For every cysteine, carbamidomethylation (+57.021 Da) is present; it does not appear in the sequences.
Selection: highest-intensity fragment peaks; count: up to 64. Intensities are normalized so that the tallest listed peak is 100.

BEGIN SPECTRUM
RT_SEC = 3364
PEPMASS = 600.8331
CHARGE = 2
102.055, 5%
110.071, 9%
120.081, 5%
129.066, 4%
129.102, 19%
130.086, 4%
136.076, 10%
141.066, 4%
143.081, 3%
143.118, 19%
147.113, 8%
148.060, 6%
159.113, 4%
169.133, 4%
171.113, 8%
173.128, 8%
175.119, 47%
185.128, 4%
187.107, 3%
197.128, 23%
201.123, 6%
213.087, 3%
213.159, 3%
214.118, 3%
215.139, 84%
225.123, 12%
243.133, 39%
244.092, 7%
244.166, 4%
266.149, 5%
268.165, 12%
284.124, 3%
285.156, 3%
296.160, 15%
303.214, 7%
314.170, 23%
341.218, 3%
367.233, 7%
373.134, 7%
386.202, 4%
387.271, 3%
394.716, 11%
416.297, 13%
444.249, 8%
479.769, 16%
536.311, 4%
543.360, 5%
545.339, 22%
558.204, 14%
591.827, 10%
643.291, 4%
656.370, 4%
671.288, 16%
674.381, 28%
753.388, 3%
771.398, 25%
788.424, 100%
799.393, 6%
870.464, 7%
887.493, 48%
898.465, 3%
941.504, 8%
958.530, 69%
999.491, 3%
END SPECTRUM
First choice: ELAVNEELKR
Estimated confidence: 99%
Precursor mass error: +0.5 ppm | Intensity explained: 75% | Bonds covered: 9 of 9 | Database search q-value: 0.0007 | Precursor neutral mass: 1199.652 Da | Order not fixed by the main ion series: none
Peak identities:
y(6) 788.424
a(2) 215.139
y(8) 958.530
y(7) 887.493
y(1) 175.119
b(2) 243.133
y(5) 674.381
y(6)-NH3 771.398
b(3) 314.170
y(4) 545.339
internal AV-CO 143.118
y(8)^2+ 479.769
b(3)-H2O 296.160
y(3) 416.297
b(2)-H2O 225.123
y(6)^2+ 394.716
prec-H2O^2+ 591.827
y(7)^2+ 444.249
internal AV 171.113
y(8)-NH3 941.504
internal NE 244.092
y(2) 303.214
y(7)-NH3 870.464
internal NEE 373.134
a(1) 102.055
y(9)^2+ 536.311
y(6)-NH3^2+ 386.202
y(5)-H2O 656.370
internal LA 185.128
internal AVN 285.156
internal VN 214.118

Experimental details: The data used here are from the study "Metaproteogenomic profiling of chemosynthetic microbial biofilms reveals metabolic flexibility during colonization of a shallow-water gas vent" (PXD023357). Experimental condition: organism: microbial mat metagenome (Epsilon- and Gammaproteobacteria); material: filamentous microbial biofilm; setting: shallow-water marine gas vent, about 3 m depth; extract: total protein, Laemmli buffer and urea, in-gel trypsin digest; method: label-free nanoLC-MS/MS, C18, Q Exactive HF, data-dependent acquisition. The protein sample was treated with trypsin for digestion.